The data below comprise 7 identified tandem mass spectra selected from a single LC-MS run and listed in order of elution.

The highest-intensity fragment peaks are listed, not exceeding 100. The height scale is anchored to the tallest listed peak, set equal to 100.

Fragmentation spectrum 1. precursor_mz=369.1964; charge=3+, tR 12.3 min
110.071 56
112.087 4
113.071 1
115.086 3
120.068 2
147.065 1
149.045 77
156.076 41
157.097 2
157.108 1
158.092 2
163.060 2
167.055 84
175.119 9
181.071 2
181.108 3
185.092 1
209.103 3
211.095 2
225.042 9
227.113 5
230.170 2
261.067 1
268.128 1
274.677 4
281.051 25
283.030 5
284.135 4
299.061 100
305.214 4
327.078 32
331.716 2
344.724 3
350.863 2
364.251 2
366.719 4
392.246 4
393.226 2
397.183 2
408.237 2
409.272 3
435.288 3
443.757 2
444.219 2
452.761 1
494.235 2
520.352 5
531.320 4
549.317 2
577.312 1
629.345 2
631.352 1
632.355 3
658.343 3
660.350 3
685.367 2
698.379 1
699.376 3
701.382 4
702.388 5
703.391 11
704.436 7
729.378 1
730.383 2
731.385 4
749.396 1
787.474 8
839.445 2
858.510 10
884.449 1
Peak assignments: 156.076 is y1 +H; 227.113 is y2 +A; 392.246 is b1 +(tmtpro)-S; 274.677 is b2++ +R; 366.719 is b4++ +PS; 209.103 is y2-H2O; 397.183 is y4-CH4SO; 494.235 is y5-CH4SO; 531.320 is b2-NH3; 364.251 is a1; 520.352 is a2; 110.071 is imm. H; 112.087 is imm. R-NH3; 305.214 is intact tag
Interpretation: (tmtpro)-SRPSM(ox)AH
ID confidence: secure, 98%

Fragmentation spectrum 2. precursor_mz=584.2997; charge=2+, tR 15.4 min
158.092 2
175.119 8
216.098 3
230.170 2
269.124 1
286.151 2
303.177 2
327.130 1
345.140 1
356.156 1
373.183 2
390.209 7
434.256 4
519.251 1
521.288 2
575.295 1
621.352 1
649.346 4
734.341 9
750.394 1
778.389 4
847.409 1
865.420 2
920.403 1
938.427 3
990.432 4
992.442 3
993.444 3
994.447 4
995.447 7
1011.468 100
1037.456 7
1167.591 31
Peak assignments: 175.119 is y1 +R; 303.177 is y2 +Q; 390.209 is y3 +S; 519.251 is y4 +E; 734.341 is y6 +SQ; 434.256 is b1 +(tmtpro)-E; 521.288 is b2 +S; 649.346 is b3 +Q; 778.389 is b4 +E; 865.420 is b5 +S; 158.092 is y1-NH3; 286.151 is y2-NH3; 373.183 is y3-NH3; 847.409 is b5-H2O; 621.352 is a3; 750.394 is a4; 575.295 is prec-H2O++; 1167.591 is prec; 327.130 is internal-SQE-H2O; 345.140 is internal-SQE
Interpretation: (tmtpro)-ESQESQR
ID confidence: secure, 99%

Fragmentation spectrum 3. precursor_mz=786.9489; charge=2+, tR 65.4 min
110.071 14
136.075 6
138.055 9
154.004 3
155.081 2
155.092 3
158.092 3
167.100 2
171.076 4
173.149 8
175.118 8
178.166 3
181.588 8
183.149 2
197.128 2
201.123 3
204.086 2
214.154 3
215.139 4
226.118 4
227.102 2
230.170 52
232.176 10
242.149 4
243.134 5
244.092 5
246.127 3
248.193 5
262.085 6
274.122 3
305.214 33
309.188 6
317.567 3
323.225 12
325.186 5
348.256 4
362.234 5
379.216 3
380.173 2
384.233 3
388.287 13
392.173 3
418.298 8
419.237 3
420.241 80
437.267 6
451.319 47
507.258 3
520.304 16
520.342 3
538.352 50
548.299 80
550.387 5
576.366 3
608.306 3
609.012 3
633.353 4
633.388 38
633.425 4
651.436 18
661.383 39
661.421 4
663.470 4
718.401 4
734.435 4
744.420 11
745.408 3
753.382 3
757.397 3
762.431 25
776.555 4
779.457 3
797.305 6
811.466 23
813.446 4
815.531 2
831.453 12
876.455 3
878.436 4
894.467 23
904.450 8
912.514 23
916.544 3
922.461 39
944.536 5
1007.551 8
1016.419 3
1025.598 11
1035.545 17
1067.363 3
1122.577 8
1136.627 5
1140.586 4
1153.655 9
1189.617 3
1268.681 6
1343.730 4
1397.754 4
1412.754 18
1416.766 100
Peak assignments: 451.319 is y1 +K(tmtpro); 538.352 is y2 +S; 651.436 is y3 +I; 811.466 is y4 +C(cam); 912.514 is y5 +T; 1025.598 is y6 +I; 1153.655 is y7 +Q; 420.241 is b1 +(tmtpro)-D; 548.299 is b2 +Q; 661.383 is b3 +I; 762.431 is b4 +T; 922.461 is b5 +C(cam); 1035.545 is b6 +I; 1122.577 is b7 +S; 520.342 is y2-H2O; 633.425 is y3-H2O; 1136.627 is y7-NH3; 744.420 is b4-H2O; 745.408 is b4-NH3; 904.450 is b5-H2O; 520.304 is a2; 633.388 is a3; 734.435 is a4; 894.467 is a5; 1007.551 is a6; 197.128 is internal-IT-H2O; 201.123 is internal-IS; 214.154 is internal-QI-CO; 215.139 is internal-IT; 242.149 is internal-QI; 246.127 is internal-C(cam)I-CO; 262.085 is internal-TC(cam); 274.122 is internal-C(cam)I; 305.214 is intact tag
Interpretation: (tmtpro)-DQITC(cam)ISK(tmtpro)
ID confidence: secure, 99%

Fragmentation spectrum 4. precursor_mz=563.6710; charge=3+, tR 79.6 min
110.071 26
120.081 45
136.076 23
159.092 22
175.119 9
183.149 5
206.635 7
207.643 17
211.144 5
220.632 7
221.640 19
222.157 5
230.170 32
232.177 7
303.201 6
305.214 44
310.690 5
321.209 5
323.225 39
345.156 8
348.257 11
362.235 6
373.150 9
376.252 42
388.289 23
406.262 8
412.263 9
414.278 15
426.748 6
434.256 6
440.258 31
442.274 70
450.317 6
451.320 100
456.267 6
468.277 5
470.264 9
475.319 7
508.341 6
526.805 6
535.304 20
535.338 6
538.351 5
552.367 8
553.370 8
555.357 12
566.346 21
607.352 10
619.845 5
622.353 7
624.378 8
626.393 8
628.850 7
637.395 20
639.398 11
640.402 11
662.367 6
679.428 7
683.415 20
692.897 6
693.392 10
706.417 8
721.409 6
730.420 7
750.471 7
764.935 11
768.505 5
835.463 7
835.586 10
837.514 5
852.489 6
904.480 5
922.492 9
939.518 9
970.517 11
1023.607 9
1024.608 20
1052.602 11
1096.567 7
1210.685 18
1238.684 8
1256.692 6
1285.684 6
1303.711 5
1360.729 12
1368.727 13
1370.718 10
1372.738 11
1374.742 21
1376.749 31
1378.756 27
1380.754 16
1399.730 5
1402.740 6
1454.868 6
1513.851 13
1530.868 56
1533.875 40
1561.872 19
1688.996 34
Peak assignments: 451.320 is y1 +K(tmtpro); 637.395 is y2 +W; 837.514 is y4 +SL; 624.378 is b2 +(tmtpro)-RY; 852.489 is b4 +VE; 426.748 is b4++; 939.518 is b5 +S; 470.264 is b5++; 1052.602 is b6 +L; 526.805 is b6++; 1238.684 is b7 +W; 619.845 is b7++; 310.690 is y2-NH3++; 1210.685 is y7-H2O; 607.352 is b2-NH3; 706.417 is b3-NH3; 835.463 is b4-NH3; 922.492 is b5-NH3; 1024.608 is a6; 1688.996 is prec; 136.076 is imm. Y; 159.092 is imm. W; 305.214 is intact tag
Interpretation: (tmtpro)-RYVESLWK(tmtpro)
ID confidence: probable, 95%

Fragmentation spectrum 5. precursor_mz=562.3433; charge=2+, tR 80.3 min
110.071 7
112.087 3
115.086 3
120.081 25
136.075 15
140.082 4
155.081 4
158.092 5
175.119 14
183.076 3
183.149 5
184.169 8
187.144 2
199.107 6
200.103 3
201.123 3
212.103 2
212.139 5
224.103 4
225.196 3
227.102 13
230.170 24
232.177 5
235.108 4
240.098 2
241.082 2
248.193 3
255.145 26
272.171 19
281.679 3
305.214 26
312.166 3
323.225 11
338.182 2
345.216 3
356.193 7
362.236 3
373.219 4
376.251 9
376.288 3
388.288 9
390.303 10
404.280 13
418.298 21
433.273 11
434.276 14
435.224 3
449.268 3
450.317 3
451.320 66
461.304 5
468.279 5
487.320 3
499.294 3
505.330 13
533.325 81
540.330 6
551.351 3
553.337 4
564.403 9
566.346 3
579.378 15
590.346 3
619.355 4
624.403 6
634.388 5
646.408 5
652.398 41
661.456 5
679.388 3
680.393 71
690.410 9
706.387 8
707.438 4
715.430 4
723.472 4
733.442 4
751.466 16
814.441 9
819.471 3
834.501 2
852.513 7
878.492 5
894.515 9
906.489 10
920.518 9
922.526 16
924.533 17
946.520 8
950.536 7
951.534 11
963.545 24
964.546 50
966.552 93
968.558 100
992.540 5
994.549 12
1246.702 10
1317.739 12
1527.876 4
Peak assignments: 175.119 is y1 +R; 272.171 is y2 +P; 373.219 is y3 +T; 619.355 is y5 +FV; 706.387 is y6 +S; 418.298 is b1 +(tmtpro)-L; 505.330 is b2 +S; 652.398 is b3 +F; 751.466 is b4 +V; 852.513 is b5 +T; 158.092 is y1-NH3; 255.145 is y2-NH3; 356.193 is y3-NH3; 487.320 is b2-H2O; 634.388 is b3-H2O; 834.501 is b5-H2O; 390.303 is a1; 624.403 is a3; 723.472 is a4; 553.337 is prec-H2O++; 435.224 is internal-SFVT; 112.087 is imm. R-NH3; 120.081 is imm. F; 305.214 is intact tag
Interpretation: (tmtpro)-LSFVTPR
ID confidence: secure, 99%

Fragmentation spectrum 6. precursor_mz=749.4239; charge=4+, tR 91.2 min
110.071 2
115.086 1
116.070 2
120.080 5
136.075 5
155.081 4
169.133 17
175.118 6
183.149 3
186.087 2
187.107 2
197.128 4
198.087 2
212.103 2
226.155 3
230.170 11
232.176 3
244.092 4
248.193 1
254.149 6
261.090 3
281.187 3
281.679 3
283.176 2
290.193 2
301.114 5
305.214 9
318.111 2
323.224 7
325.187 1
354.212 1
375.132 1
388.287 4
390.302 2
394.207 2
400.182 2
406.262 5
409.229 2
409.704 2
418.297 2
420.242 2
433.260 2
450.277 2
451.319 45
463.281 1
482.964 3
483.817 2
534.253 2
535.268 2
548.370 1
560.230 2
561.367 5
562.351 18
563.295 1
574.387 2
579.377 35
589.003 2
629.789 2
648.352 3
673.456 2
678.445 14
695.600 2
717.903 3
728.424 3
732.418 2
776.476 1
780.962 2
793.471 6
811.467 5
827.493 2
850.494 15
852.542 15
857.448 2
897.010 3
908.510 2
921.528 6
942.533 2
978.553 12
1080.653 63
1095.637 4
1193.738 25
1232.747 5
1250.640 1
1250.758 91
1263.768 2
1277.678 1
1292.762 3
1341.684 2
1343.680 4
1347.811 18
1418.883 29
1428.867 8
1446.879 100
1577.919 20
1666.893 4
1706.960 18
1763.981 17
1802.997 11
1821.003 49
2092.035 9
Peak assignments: 451.319 is y1 +K(tmtpro); 579.377 is y2 +Q; 290.193 is y2++; 678.445 is y3 +V; 793.471 is y4 +D; 850.494 is y5 +G; 921.528 is y6 +A; 978.553 is y7 +G; 852.542 is b2 +(tmtpro)-K(tmtpro)D; 1080.653 is b4 +ID; 1193.738 is b5 +L; 1250.758 is b6 +G; 1347.811 is b7 +P; 1446.879 is b8 +V; 1577.919 is b9 +M; 1706.960 is b10 +E; 1763.981 is b11 +G; 1821.003 is b12 +G; 561.367 is y2-H2O; 562.351 is y2-NH3; 281.679 is y2-NH3++; 1232.747 is b6-H2O; 1428.867 is b8-H2O; 1802.997 is b12-H2O; 1418.883 is a8; 155.081 is internal-GP; 169.133 is internal-PV-CO; 186.087 is internal-GAG; 197.128 is internal-PV; 212.103 is internal-GGP; 244.092 is internal-EGG; 254.149 is internal-GPV; 261.090 is internal-ME; 301.114 is internal-GAGD; 318.111 is internal-MEG; 325.187 is internal-PVGA; 375.132 is internal-MEGG; 400.182 is internal-GDVQ; 305.214 is intact tag
Interpretation: (tmtpro)-K(tmtpro)DIDLGPVMEGGPVGAGDVQK(tmtpro)
ID confidence: secure, 99%

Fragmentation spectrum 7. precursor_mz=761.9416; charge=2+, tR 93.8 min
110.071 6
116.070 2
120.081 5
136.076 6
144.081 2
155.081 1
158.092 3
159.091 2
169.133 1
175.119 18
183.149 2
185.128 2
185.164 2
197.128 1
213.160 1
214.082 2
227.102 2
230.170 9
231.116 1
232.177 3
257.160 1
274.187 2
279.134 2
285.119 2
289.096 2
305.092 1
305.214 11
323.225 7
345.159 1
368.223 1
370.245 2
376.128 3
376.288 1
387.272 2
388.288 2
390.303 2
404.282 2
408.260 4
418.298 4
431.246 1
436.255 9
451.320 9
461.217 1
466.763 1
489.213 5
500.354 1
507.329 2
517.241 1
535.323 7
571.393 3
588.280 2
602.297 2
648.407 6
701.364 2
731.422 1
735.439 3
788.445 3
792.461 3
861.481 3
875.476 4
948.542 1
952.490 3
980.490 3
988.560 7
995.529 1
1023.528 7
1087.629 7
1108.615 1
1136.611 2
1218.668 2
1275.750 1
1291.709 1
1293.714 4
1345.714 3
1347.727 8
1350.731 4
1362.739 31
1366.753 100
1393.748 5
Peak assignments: 175.119 is y1 +R; 274.187 is y2 +V; 387.272 is y3 +I; 500.354 is y4 +I; 571.393 is y5 +A; 731.422 is y6 +C(cam); 788.445 is y7 +G; 875.476 is y8 +S; 988.560 is y9 +L; 1087.629 is y10 +V; 436.255 is b1 +(tmtpro)-M; 535.323 is b2 +V; 648.407 is b3 +L; 735.439 is b4 +S; 792.461 is b5 +G; 952.490 is b6 +C(cam); 1023.528 is b7 +A; 1136.611 is b8 +I; 158.092 is y1-NH3; 257.160 is y2-NH3; 370.245 is y3-NH3; 408.260 is a1; 507.329 is a2; 995.529 is a7; 1108.615 is a8; 289.096 is internal-GC(cam)A; 305.092 is internal-SGC(cam); 345.159 is internal-C(cam)AI; 376.128 is internal-SGC(cam)A; 305.214 is intact tag
Interpretation: (tmtpro)-MVLSGC(cam)AIIVR
ID confidence: secure, 99%

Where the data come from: Species: Mus musculus. The protease here was trypsin. Analysis was carried out on Orbitrap Fusion Lumos.